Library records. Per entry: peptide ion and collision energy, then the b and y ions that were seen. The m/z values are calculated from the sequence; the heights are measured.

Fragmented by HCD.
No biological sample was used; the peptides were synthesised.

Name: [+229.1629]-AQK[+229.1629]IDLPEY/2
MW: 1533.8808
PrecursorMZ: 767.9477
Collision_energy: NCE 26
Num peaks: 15
301.207 2 b1
408.177 16 y3
429.266 1 b2
450.308 5 b4²⁺
507.821 100 b5²⁺
521.261 8 y4
564.363 38 b6²⁺
612.889 6 b7²⁺
677.411 28 b8²⁺
786.524 2 b3
899.608 2 b4
1014.635 15 b5
1106.630 1 y7
1127.719 15 b6
1234.688 2 y8

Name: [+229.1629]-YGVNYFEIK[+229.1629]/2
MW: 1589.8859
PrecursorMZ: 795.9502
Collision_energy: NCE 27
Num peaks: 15
376.276 100 y1
393.234 70 b1
450.255 30 b2
489.360 71 y2
549.323 60 b3
618.402 33 y3
663.366 39 b4
765.471 48 y4
826.430 37 b5
928.534 27 y5
973.498 24 b6
1042.577 37 y6
1102.541 41 b7
1198.667 37 y8
1215.625 25 b8

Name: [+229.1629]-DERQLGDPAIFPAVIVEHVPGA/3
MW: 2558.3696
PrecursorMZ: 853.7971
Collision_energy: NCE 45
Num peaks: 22
244.129 15 y3
315.674 3 b3²⁺
343.198 1 y4
345.197 8 b1
379.703 2 b4²⁺
436.245 1 b5²⁺
464.756 2 b6²⁺
474.240 2 b2
522.270 100 b7²⁺
570.796 8 b8²⁺
606.315 46 b9²⁺
630.341 3 b3
662.857 51 b10²⁺
736.391 48 b11²⁺
784.917 9 b12²⁺
820.436 24 b13²⁺
869.970 5 b14²⁺
926.512 1 b15²⁺
1043.532 28 b7
1211.622 5 b9
1324.706 5 b10
1471.774 4 b11

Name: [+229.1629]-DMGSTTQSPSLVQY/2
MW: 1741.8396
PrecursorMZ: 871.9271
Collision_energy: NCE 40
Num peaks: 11
182.081 36 y1
310.140 14 y2
345.197 97 b1
476.238 34 b2
533.259 44 b3
620.291 41 b4
721.339 84 b5
822.386 67 b6
950.445 100 b7
1037.477 91 b8
1221.562 20 b10

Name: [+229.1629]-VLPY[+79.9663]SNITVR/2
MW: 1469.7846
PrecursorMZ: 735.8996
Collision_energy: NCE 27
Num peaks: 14
175.119 27 y1
274.187 7 y2
329.239 86 b1
375.235 12 y3
442.323 100 b2
488.319 5 y4
515.242 4 y8²⁺
571.784 5 y9²⁺
689.394 2 y6
782.405 1 b4
1029.476 48 y8
1096.564 6 b7
1142.561 34 y9
1197.612 1 b8

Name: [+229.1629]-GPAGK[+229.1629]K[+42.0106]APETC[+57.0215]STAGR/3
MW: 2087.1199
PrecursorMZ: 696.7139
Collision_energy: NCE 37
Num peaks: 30
175.119 22 y1
232.140 5 y2
287.192 23 b1
303.178 4 y3
404.225 5 y4
435.284 18 b5²⁺
455.282 9 b3
489.719 3 y9²⁺
491.257 5 y5
512.303 3 b4
520.337 51 b6²⁺
555.855 100 b7²⁺
651.288 5 y6
668.903 35 b9²⁺
719.427 14 b10²⁺
752.336 25 y7
788.919 5 y12²⁺
799.442 12 b11²⁺
817.430 12 y13²⁺
842.958 9 b12²⁺
852.949 3 y14²⁺
881.378 5 y8
893.482 7 b13²⁺
901.475 24 y15²⁺
929.001 6 b14²⁺
957.511 17 b15²⁺
978.431 56 y9
1049.468 20 y10
1110.703 4 b7
1219.574 10 y11

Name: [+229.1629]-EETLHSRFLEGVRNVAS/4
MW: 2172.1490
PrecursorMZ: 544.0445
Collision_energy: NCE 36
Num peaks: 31
106.050 35 y1
177.087 12 y2
359.213 10 b1
361.531 6 b7³⁺
410.554 5 b8³⁺
420.227 7 b5²⁺
448.249 5 b9³⁺
463.743 4 b6²⁺
488.255 30 b2
491.264 24 y13³⁺
510.270 4 b11³⁺
541.793 10 b7²⁺
543.293 1 b12³⁺
546.299 5 y5
589.303 57 b3
595.327 25 b13³⁺
615.327 11 b8²⁺
624.346 31 y11²⁺
633.341 100 b14³⁺
645.368 2 y6
666.364 58 b15³⁺
667.862 37 y12²⁺
671.869 4 b9²⁺
690.043 29 b16³⁺
702.389 33 y7
736.392 37 y13²⁺
764.901 6 b11²⁺
792.934 4 y14²⁺
814.436 2 b12²⁺
831.432 2 y8
907.979 1 y16²⁺

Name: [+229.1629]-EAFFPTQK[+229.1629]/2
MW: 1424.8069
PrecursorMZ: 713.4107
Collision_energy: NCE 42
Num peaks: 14
351.721 2 y4²⁺
359.213 99 b1
376.276 47 y1
430.250 100 b2
504.334 21 y2
577.318 76 b3
605.382 11 y3
702.435 62 y4
724.387 29 b4
821.440 1 b5
849.503 12 y5
922.487 2 b6
996.572 3 y6
1067.609 4 y7

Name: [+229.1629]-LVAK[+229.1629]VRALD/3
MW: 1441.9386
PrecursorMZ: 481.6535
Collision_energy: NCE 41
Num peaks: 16
134.045 5 y1
247.129 7 y2
343.254 32 b1
435.812 100 b4²⁺
442.323 35 b2
474.267 6 y4
485.347 41 b5²⁺
501.319 9 y7²⁺
513.360 14 b3
550.853 23 y8²⁺
563.397 20 b6²⁺
573.336 7 y5
598.916 3 b7²⁺
930.593 4 y6
1001.630 11 y7
1100.699 8 y8

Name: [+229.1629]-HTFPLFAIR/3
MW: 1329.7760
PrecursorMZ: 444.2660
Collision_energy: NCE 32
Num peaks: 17
175.119 14 y1
184.118 6 b1²⁺
234.642 10 b2²⁺
288.203 4 y2
308.176 6 b3²⁺
356.703 2 b4²⁺
358.726 14 y6²⁺
359.240 20 y3
367.229 38 b1
413.245 1 b5²⁺
468.277 60 b2
506.309 100 y4
615.345 46 b3
619.393 58 y5
716.445 100 y6
825.482 3 b5
863.514 2 y7

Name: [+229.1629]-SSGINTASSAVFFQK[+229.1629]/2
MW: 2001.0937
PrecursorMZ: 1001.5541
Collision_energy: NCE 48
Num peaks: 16
317.202 48 b1
376.276 30 y1
404.234 49 b2
461.256 100 b3
504.334 15 y2
574.340 39 b4
651.403 9 y3
688.383 47 b5
771.430 8 y12²⁺
789.430 17 b6
798.471 7 y4
843.457 2 y14²⁺
860.468 10 b7
947.500 9 b8
1034.532 6 b9
1105.569 3 b10

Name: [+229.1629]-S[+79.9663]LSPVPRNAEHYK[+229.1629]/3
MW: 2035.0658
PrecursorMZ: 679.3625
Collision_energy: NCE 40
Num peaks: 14
338.703 12 y3²⁺
376.276 100 y1
397.169 19 b1
539.339 62 y2
597.285 4 b3
622.341 20 y8²⁺
676.398 38 y3
720.401 25 y10²⁺
763.917 13 y11²⁺
793.406 7 b5
805.441 9 y4
820.460 8 y12²⁺
876.478 14 y5
990.521 8 y6

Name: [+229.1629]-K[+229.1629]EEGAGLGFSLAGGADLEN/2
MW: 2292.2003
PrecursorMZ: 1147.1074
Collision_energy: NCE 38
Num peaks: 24
133.061 5 y1
262.103 4 y2
375.187 2 y3
587.428 21 b1
674.387 53 b9²⁺
675.294 1 y7
716.471 15 b2
717.903 100 b10²⁺
774.445 30 b11²⁺
809.964 26 b12²⁺
838.475 14 b13²⁺
845.513 16 b3
866.985 13 b14²⁺
902.535 14 b4
960.017 20 b16²⁺
973.572 16 b5
1016.559 1 b17²⁺
1030.593 21 b6
1143.677 14 b7
1200.699 17 b8
1347.767 10 b9
1434.799 9 b10
1547.883 4 b11
1618.921 3 b12